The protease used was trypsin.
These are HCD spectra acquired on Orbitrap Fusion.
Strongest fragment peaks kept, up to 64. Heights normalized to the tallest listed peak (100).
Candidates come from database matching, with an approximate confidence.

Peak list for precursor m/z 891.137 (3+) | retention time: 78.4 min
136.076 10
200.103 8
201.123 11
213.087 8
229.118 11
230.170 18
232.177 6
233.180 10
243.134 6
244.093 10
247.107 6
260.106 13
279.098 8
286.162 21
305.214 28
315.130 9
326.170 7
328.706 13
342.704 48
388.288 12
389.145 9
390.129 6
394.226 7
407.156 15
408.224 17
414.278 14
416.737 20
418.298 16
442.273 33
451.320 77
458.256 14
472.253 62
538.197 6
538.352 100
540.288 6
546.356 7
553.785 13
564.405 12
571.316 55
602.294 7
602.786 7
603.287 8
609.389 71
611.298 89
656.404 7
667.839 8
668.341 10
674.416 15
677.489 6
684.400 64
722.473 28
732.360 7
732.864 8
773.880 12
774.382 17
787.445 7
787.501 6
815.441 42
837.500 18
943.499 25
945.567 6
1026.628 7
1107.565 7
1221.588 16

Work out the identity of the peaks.
imm. Y at 136.076 | int(AQ) at 200.103 | int(DL-CO) at 201.123 | int(DL) at 229.118 | int(EL) at 243.134 | int(QD) at 244.093 | int(MQ) at 260.106 | int(YD) at 279.098 | b2++ at 286.162 | cleaved tag at 305.214 | int(AQD) at 315.130 | b3++ at 342.704 | int(QYD) at 407.156 | b4++ at 408.224 | a1 at 414.278 | b1 at 442.273 | y1 at 451.320 | b5++ at 472.253 | int(MQYD) at 538.197 | y2 at 538.352 | b6++ at 553.785 | b2 at 571.316 | b7-H2O++ at 602.294 | b7-NH3++ at 602.786 | b7-NH3++ M+1 at 603.287 | y3 at 609.389 | b7++ at 611.298 | a3 at 656.404 | b8++ at 667.839 | b8++ M+1 at 668.341 | b3 at 684.400 | y4 at 722.473 | b9++ at 732.360 | b9++ M+1 at 732.864 | b10-H2O++ at 773.880 | b10-H2O++ M+1 at 774.382 | a4 at 787.445 | b4 at 815.441 | y5 at 837.500 | b5 at 943.499 | b7 at 1221.588

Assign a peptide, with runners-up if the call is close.
* [TMTpro]-HELMQYDLETAAQDLASK[TMTpro], probability 99%